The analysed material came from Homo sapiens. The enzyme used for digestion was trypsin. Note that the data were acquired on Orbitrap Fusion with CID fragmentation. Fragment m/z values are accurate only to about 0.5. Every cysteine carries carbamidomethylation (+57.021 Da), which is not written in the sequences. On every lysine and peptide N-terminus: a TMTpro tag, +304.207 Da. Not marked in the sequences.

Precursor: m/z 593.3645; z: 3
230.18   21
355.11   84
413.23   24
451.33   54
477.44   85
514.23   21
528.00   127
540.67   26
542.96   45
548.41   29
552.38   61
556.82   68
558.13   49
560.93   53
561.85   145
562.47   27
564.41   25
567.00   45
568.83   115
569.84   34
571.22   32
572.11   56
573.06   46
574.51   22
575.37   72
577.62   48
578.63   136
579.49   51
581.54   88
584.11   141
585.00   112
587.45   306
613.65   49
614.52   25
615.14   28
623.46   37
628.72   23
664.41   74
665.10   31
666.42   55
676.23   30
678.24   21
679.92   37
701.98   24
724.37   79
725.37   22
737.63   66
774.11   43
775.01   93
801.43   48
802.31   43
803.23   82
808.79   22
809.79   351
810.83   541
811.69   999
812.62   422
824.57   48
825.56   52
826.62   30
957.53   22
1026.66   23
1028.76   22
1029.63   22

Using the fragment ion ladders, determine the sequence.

For the precursor at m/z 593.3645 in charge state 3+, the neutral mass is 1777.072 Da.

The y series goes from the C-terminus, and its starting value is water plus a proton (19.018):
y1 451.33: +432.31 = K(+304.21)
y2 552.38: +101.05 = T
y3 623.46: +71.08 = A
y4 724.37: +100.91 = T
y5 825.56: +101.19 = T
From the last y ion up to MH+: 952.52 = an unresolved gap

The steps fix [952.52 Da]TTATK, where a mass stands for residues that they leave open.

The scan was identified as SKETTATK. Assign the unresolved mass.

[TMTpro]-SK[TMTpro]E weighs 952.584, for the gap of 952.52.
Calculated mass 1777.077 Da; observed 1777.072 Da.

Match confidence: 90%
Ion assignments: y1+ 451.33; y2+ 552.38; y3+ 623.46; y4+ 724.37; y5+ 825.56; b2+ 824.57; b3++ 477.44; b4++ 528.00; b5++ 578.63; b7++ 664.41; p-H2O+++ 587.45; y4+ M+1 725.37; y5+ M+1 826.62